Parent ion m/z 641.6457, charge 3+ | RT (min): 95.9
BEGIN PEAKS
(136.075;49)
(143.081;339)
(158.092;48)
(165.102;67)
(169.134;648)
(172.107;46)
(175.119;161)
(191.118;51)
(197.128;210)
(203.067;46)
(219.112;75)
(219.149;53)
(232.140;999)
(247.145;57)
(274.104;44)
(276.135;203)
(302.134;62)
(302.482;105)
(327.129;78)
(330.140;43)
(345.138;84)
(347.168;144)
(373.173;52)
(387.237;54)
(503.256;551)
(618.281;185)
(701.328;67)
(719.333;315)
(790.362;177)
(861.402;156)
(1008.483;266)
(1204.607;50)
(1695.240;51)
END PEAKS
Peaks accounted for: 175.119: y1 +R, 232.140: y2 +G, 347.168: y3 +D, 503.256: y5 +GV, 618.281: y6 +D, 790.362: y8 +AT, 861.402: y9 +A, 1008.483: y10 +F, 143.081: b2 +AA, 345.138: b4 +SD, 719.333: b7 +VFQ, 1204.607: b12, 158.092: y1-NH3, 330.140: y3-NH3, 327.129: b4-H2O, 701.328: b7-H2O, 169.134: int. PV-CO, 191.118: int. FA-CO, 197.128: int. PV, 203.067: int. SD, 219.112: int. FA, 219.149: int. VF-CO, 247.145: int. VF, 274.104: int. ASD, 276.135: int. FQ, 302.134: int. SDV, 373.173: int. ASDV
Sequence: AASDVFQPVFAATDGVDGR (confidence 0.99)
Formula: C84H127N23O29 | Cleavages seen: 12 of 18 | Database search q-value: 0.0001 | Neutral mass: 1921.915 Da

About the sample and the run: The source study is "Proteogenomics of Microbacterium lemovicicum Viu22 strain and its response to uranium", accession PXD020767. Organism: Microbacterium sp. LEw-1055. Conditions of this sample: strain: Viu22. Proteins were subjected to digestion with trypsin. Analysis was carried out on Q Exactive HF.